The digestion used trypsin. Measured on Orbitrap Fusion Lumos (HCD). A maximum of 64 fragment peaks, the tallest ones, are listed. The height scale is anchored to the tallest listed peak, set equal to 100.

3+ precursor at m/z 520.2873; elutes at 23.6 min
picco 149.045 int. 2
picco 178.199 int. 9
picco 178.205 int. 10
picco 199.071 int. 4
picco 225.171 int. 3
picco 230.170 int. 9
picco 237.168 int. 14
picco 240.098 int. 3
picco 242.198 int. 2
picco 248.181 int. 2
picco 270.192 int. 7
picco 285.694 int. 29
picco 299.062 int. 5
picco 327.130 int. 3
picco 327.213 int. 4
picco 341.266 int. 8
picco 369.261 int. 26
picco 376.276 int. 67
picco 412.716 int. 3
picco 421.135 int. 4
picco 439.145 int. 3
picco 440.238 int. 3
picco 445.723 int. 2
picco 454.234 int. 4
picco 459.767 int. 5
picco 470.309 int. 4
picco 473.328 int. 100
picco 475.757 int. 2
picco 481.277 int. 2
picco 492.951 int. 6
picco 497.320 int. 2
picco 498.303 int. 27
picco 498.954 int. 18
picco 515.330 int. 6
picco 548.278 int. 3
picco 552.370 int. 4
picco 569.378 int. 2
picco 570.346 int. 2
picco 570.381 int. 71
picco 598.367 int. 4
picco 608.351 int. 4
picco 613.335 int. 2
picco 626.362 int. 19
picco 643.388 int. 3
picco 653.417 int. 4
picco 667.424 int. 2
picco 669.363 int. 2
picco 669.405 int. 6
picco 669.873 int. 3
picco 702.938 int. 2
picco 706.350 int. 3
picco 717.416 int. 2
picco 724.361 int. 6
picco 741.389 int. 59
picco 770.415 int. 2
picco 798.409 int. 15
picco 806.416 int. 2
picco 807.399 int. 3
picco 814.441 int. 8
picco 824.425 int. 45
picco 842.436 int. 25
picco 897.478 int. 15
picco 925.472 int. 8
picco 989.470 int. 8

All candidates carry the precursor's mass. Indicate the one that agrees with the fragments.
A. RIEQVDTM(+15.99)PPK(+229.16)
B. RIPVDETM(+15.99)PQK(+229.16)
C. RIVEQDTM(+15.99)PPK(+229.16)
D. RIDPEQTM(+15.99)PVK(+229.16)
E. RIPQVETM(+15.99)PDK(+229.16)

RIVEQDTM(+15.99)PPK(+229.16), option C. The b and y ion matches total 11 for A, 2 for B, 13 for C, 2 for D and 2 for E.

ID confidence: almost certain
Annotated peaks: 230.170 intact tag | 237.168 y2++ | 242.198 a2 | 270.192 b2 | 285.694 y3++ | 341.266 a3 | 369.261 b3 | 376.276 y1 | 412.716 b7-H2O++ | 470.309 a4 | 473.328 y2 | 481.277 b4-NH3 | 498.303 b4 | 498.954 p-CH4SO+++ | 552.370 y3-H2O | 570.381 y3 | 598.367 a5 | 608.351 b5-H2O | 626.362 b5 | 653.417 y4-CH4SO | 717.416 y4 | 724.361 b6-NH3 | 741.389 b6 | 814.441 a7 | 824.425 b7-H2O | 842.436 b7 | 925.472 b8-CH4SO | 989.470 b8